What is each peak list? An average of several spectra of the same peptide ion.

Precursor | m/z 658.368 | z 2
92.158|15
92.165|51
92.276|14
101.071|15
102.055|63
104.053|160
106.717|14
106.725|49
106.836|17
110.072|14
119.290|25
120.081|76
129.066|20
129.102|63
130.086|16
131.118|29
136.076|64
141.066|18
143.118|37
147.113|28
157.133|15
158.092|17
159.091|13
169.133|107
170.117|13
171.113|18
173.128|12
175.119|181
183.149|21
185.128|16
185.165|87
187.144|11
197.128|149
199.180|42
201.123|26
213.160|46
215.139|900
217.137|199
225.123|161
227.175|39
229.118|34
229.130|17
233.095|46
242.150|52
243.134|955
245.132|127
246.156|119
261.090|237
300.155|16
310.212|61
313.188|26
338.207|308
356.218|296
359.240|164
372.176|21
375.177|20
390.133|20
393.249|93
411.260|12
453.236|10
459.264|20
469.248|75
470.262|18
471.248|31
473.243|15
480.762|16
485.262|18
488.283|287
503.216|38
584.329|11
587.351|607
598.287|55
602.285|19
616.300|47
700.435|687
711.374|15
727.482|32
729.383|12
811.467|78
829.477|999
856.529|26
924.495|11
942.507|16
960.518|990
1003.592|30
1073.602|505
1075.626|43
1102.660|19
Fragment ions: [(175.119, "y1"), (246.156, "y2"), (359.240, "y3"), (488.283, "y4"), (587.351, "y5"), (700.435, "y6"), (829.477, "y7"), (960.518, "y8"), (480.762, "y8^2"), (1073.602, "y9"), (243.134, "b2"), (356.218, "b3"), (616.300, "b5"), (729.383, "b6"), (158.092, "y1-17"), (229.130, "y2-17"), (811.467, "y7-18"), (942.507, "y8-18"), (225.123, "b2-18"), (338.207, "b3-18"), (469.248, "b4-18"), (598.287, "b5-18"), (711.374, "b6-18"), (102.055, "a1"), (215.139, "a2"), (157.133, "internal IA-28"), (185.128, "internal IA"), (185.165, "internal IV-28"), (199.180, "internal LL-28"), (201.123, "internal VE-28"), (213.160, "internal IV"), (217.137, "internal LM-28"), (227.175, "internal LL"), (229.118, "internal VE"), (233.095, "internal ME-28"), (245.132, "internal LM"), (261.090, "internal ME"), (471.248, "internal EIVE"), (473.243, "internal MEIV"), (104.053, "imm(M)")]
Candidates, best first:
- ELLMEIVEIAR, secure, 99%
Formula: C58H102N14O18S
Source protein: Glutamate-pyruvate aminotransferase AlaA (alaA, P0A959)
Organism: Escherichia coli
Residues whose order the peaks leave open: E1-L2

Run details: Organism: Escherichia coli. How were the ions fragmented? By HCD.